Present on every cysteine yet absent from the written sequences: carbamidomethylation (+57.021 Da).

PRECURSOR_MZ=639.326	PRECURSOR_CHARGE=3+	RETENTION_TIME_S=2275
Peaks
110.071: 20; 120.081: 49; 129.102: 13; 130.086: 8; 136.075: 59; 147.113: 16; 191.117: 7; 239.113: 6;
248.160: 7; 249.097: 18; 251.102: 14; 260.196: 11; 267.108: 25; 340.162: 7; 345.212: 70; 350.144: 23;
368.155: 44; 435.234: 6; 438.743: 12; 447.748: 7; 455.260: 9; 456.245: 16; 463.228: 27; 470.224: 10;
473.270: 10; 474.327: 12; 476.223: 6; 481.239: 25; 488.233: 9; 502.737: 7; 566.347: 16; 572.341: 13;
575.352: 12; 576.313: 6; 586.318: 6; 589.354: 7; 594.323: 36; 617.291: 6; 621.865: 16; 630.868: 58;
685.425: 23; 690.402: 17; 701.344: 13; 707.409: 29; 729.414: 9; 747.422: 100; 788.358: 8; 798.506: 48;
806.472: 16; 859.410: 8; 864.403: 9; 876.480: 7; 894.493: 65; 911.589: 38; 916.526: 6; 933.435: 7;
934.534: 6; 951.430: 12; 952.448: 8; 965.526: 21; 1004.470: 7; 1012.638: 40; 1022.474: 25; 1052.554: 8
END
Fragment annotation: 147.113 y1, 260.196 y2, 474.327 y4, 589.354 y5, 690.402 y6, 747.422 y7, 894.493 y8, 447.748 y8++, 965.526 y9, 1052.554 y10, 129.102 b2++, 586.318 b5, 701.344 b6, 864.403 b7, 951.430 b8, 476.223 b8++, 1022.474 b9, 130.086 y1-NH3, 729.414 y7-H2O, 876.480 y8-H2O, 438.743 y8-H2O++, 933.435 b8-H2O, 1004.470 b9-H2O, 502.737 b9-H2O++, 251.102 internal YS, 120.081 Imm-F, 136.075 Imm-Y
Match: KKEEADYSAFGTDTLIK
Certainty: 99%
Molecular formula: C85H134N20O30 | Calculated mass: 1914.9575 Da | Explained intensity: 42% | Protein match: Partitioning defective 6 homolog beta (PARD6B, Q9BYG5) | Location: 95-111 | Measured neutral mass: 1914.956 Da | Residues the ladder does not order: E3-A5, T14-L15

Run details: The origin of the sample is Homo sapiens. Precursor fragmentation: HCD.